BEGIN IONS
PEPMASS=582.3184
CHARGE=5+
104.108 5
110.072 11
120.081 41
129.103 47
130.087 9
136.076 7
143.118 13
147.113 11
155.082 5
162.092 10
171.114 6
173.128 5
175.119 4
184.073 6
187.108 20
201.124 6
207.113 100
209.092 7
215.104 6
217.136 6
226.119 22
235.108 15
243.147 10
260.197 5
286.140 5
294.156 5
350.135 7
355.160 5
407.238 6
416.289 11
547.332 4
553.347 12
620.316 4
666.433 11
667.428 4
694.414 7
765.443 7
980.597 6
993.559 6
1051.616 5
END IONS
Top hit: SFDVNKPGAEIDELKGGVAGGSILHGVLK (prob. 0.90)
Modifications: none
Calculated monoisotopic mass: 2906.5502 Da
Precursor error: +1.9 ppm
Matched intensity: 82%
Cleavages seen: 8 of 28
Protein: Eukaryotic translation initiation factor 2 subunit gamma (NCU02810, Q7SEK4)
Residues: 303-331
Observed mass: 2906.556 Da
Residues whose order the peaks leave open: S1-F2, V4-A19, G20-I23, G26-V27
Labelled peaks: [(110.072, "imm. H"), (120.081, "imm. F"), (129.103, "y1-H2O"), (130.087, "y1-NH3"), (143.118, "internal VA-CO"), (147.113, "y1"), (155.082, "internal PG"), (171.114, "internal VA"), (173.128, "internal SI-CO"), (187.108, "internal DV-CO"), (201.124, "internal SI"), (207.113, "a2"), (215.104, "internal DV"), (226.119, "internal PGA"), (235.108, "b2"), (243.147, "internal NK"), (260.197, "y2"), (294.156, "internal HGV"), (350.135, "b3"), (355.160, "internal PGAE"), (407.238, "internal LHGV"), (416.289, "y4"), (553.347, "y5"), (666.433, "y6"), (980.597, "y10")]

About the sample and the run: Derived from Neurospora crassa. Experimental condition: strain: FGSC 2489; genotype: wild type; medium: Vogel's salts, pre-grown on 2% sucrose; treatment: cellobiose; dose: 0.5%; time: 2 minute. The protease here was trypsin. Instrument used: Q Exactive.